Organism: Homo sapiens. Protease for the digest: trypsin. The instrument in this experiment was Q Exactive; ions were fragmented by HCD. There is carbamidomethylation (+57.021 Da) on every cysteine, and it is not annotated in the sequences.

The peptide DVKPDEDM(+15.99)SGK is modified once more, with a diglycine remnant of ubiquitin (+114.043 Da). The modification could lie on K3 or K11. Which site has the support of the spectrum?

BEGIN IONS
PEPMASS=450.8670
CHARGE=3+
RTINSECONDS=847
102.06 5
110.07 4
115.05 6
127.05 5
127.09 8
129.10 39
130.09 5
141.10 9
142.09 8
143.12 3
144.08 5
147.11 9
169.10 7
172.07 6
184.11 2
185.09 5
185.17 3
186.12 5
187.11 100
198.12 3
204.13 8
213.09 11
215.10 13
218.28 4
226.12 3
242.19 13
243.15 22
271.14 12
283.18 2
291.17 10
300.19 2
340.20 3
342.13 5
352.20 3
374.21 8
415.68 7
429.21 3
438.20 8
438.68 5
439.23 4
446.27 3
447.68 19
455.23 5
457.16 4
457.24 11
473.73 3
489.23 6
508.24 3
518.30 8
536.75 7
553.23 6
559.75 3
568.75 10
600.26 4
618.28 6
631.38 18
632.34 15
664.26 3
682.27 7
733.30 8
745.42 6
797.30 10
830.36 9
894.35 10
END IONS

The signal assigned to y3 at 291.17, y8^2 at 447.68 and b3 at 457.24 is compatible with K3 and not with K11. The residue carrying it is K3: DVK(+114.04)PDEDM(+15.99)SGK.

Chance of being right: 99%
Identified fragments:
102.06: immonium E
129.10: y1-H2O
130.09: y1-NH3
147.11: y1
185.09: int(PD-CO)
186.12: y2-H2O
187.11: a2
204.13: y2
213.09: int(PD)
215.10: b2
291.17: y3
340.20: int(K(+114.04)P)
342.13: int(PDE)
374.21: y4-CH4SO
415.68: y8-CH4SO^2
438.20: y4
438.68: y8-H2O^2
439.23: b3-H2O
447.68: y8^2
455.23: int(K(+114.04)PD)
457.16: int(PDED)
457.24: b3
489.23: y5-CH4SO
536.75: y9-CH4SO^2
553.23: y5
559.75: y9-H2O^2
568.75: y9^2
618.28: y6-CH4SO
664.26: y6-H2O
682.27: y6
733.30: y7-CH4SO
797.30: y7
830.36: y8-CH4SO
894.35: y8